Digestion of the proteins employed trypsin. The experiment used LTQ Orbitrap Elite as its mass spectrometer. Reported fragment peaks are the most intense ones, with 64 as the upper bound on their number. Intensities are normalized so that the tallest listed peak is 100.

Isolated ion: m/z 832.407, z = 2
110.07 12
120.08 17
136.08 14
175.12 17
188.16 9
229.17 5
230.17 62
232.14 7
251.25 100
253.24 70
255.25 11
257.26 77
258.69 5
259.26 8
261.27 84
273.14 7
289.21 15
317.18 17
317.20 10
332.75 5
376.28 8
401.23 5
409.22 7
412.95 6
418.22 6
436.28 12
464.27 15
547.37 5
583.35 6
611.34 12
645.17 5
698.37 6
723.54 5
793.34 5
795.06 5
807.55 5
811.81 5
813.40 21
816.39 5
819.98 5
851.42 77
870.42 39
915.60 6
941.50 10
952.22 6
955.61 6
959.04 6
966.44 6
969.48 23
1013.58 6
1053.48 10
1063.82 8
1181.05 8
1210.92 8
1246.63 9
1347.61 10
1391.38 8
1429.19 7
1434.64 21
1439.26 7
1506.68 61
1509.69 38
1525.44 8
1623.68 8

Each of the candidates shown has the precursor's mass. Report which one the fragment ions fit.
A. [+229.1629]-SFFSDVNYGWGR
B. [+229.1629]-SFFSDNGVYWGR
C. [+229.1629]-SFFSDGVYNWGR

The answer is C. Per candidate, the matched b and y ions number 12 for A, 12 for B and 14 for C.

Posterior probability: 99%
Annotated peaks:
m/z 120.08: immonium F
m/z 136.08: immonium Y
m/z 175.12: y1
m/z 230.17: tag ion
m/z 232.14: y2
m/z 289.21: a1
m/z 317.20: b1
m/z 418.22: y3
m/z 436.28: a2
m/z 464.27: b2
m/z 583.35: a3
m/z 611.34: b3
m/z 698.37: b4
m/z 813.40: b5
m/z 851.42: y7
m/z 870.42: b6
m/z 941.50: a7
m/z 966.44: y8
m/z 969.48: b7
m/z 1053.48: y9
m/z 1347.61: y11